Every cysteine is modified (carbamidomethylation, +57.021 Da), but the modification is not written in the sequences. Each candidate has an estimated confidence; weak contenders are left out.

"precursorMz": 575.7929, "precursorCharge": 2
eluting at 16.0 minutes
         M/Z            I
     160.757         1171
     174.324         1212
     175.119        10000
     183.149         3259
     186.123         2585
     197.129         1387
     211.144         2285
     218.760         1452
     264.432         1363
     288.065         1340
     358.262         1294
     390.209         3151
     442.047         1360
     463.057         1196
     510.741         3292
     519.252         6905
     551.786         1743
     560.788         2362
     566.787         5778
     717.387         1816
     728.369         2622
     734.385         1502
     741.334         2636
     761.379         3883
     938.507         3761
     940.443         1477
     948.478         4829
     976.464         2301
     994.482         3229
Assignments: no ion series assigned
Top hit: not identified
Precursor neutral mass: 1149.571 Da

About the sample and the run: The proteins underwent trypsin digestion. Spectra from Q Exactive.